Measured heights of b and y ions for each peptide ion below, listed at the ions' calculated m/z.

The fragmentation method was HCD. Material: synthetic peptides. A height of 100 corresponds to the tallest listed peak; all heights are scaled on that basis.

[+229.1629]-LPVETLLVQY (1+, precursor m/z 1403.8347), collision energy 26
343.254;10.00 [b1]
522.292;1.00 [y4]
539.375;5.00 [b3]
635.376;2.00 [y5]
668.418;11.00 [b4]
769.466;13.00 [b5]
882.550;36.01 [b6]
995.634;71.00 [b7]
1061.588;11.00 [y9]
1094.702;100.00 [b8]
1222.761;43.99 [b9]

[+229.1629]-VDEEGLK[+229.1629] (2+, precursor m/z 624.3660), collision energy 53
329.239;42.99 [b1]
376.276;48.00 [y1]
444.266;100.00 [b2]
489.360;7.00 [y2]
546.381;14.00 [y3]
573.308;26.00 [b3]
675.424;2.00 [y4]
702.351;18.01 [b4]
759.372;14.00 [b5]
804.466;3.00 [y5]
872.456;1.00 [b6]
919.493;1.00 [y6]

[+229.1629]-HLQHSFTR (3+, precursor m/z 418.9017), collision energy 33
175.119;87.79 [y1]
184.118;9.75 [b1²⁺]
240.660;2.44 [b2²⁺]
276.167;7.32 [y2]
304.690;18.30 [b3²⁺]
324.167;37.79 [y5²⁺]
367.229;91.46 [b1]
373.219;6.10 [b4²⁺]
416.735;13.42 [b5²⁺]
423.235;28.05 [y3]
444.738;2.44 [y7²⁺]
480.313;74.41 [b2]
510.267;100.00 [y4]
540.793;8.54 [b7²⁺]
608.372;47.56 [b3]
647.326;46.34 [y5]
775.385;6.10 [y6]
888.469;2.44 [y7]

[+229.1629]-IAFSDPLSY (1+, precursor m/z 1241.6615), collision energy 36
269.113;3.00 [y2]
343.254;52.98 [b1]
414.291;60.99 [b2]
479.250;3.00 [y4]
561.360;34.01 [b3]
648.392;18.99 [b4]
763.419;100.00 [b5]
860.472;5.00 [b6]
973.556;4.00 [b7]
1060.588;2.00 [b8]

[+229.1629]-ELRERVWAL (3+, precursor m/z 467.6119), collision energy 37
132.102;68.75 [y1]
203.139;27.08 [y2]
314.703;18.75 [b3²⁺]
359.213;83.35 [b1]
379.224;10.42 [b4²⁺]
389.218;2.08 [y3]
457.274;12.50 [b5²⁺]
465.269;54.15 [y7²⁺]
472.297;10.42 [b2]
506.809;12.50 [b6²⁺]
521.811;100.00 [y8²⁺]
599.848;12.50 [b7²⁺]
635.367;4.17 [b8²⁺]
644.388;16.66 [y5]
773.430;10.42 [y6]

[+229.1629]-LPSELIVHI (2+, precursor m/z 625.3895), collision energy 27
269.161;100.00 [y2]
343.254;18.01 [b1]
368.229;23.00 [y3]
481.313;3.00 [y4]
559.842;96.00 [b8²⁺]
594.397;2.00 [y5]
656.382;11.00 [b4]
769.466;23.00 [b5]
882.550;43.99 [b6]
907.525;10.00 [y8]
981.618;89.99 [b7]

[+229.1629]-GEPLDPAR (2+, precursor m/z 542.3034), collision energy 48
175.119;72.02 [y1]
246.156;4.00 [y2]
287.192;14.00 [b1]
343.209;100.00 [y3]
416.234;38.99 [b2]
513.287;11.00 [b3]
626.371;6.00 [b4]
668.373;3.00 [y6]
741.398;17.00 [b5]

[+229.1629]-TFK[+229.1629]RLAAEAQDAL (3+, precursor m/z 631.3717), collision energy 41
132.102;91.62 [y1]
203.139;39.99 [y2]
331.218;16.66 [b1]
418.276;10.00 [b3²⁺]
478.286;6.67 [b2]
496.326;11.67 [b4²⁺]
552.868;5.00 [b5²⁺]
588.387;13.33 [b6²⁺]
623.905;11.67 [b7²⁺]
688.427;100.00 [b8²⁺]
723.945;46.66 [b9²⁺]
787.975;28.34 [b10²⁺]
845.488;78.32 [b11²⁺]

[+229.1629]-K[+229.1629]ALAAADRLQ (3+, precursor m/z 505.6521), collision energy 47
147.076;43.99 [y1]
260.160;18.01 [y2]
294.218;50.00 [b1²⁺]
329.736;64.99 [b2²⁺]
386.278;75.00 [b3²⁺]
416.262;70.02 [y3]
421.797;100.00 [b4²⁺]
457.315;73.00 [b5²⁺]
492.834;18.99 [b6²⁺]
531.289;4.00 [y4]
550.347;58.98 [b7²⁺]
587.428;20.00 [b1]
602.326;10.00 [y5]
658.465;7.00 [b2]
673.363;16.00 [y6]
744.400;21.00 [y7]
771.549;5.00 [b3]
842.586;6.00 [b4]
857.484;11.00 [y8]
928.521;16.00 [y9]
1099.688;3.00 [b7]